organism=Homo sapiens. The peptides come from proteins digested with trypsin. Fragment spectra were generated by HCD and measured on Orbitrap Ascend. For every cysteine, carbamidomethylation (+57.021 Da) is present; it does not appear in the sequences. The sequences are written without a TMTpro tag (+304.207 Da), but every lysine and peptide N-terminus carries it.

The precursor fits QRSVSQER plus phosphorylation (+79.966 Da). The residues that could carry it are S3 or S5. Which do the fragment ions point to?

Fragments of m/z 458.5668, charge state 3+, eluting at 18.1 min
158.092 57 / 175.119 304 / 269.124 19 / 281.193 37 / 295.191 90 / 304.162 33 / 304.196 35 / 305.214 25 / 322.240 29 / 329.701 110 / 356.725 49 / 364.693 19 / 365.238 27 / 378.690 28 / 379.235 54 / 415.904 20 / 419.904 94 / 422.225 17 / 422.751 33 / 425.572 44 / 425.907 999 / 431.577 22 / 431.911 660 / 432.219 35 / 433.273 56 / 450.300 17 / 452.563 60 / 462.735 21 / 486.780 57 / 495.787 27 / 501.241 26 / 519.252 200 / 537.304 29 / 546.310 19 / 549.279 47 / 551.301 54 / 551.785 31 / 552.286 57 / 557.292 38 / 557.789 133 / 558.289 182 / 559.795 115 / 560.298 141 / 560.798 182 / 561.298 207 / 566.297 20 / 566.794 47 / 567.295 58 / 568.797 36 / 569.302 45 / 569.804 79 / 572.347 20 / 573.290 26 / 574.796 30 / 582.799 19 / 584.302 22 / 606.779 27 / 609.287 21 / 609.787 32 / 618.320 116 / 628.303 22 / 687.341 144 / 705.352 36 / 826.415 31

The fragment evidence, b3 2+ at 378.690, y4 at 519.252 and y5 at 618.320, agrees with S3 but not with S5. The modification is on S3: QRS[Phospho]VSQER.

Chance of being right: 99%
Annotated peaks:
175.12: y1
304.16: y2
432.22: y3
519.25: y4
618.32: y5
433.27: b1
295.19: b2 2+
378.69: b3 2+
158.09: y1-NH3
501.24: y4-H2O
687.34: y6-H3PO4
422.23: y7-H3PO4 2+
572.35: b2-NH3
329.70: b3-H3PO4 2+
379.24: b4-H3PO4 2+
422.75: b5-H3PO4 2+
462.74: b5-H2O 2+
486.78: b6-H3PO4 2+
551.30: b7-H3PO4 2+
425.91: parent-H3PO4 3+
452.56: parent-H2O 3+
305.21: cleaved tag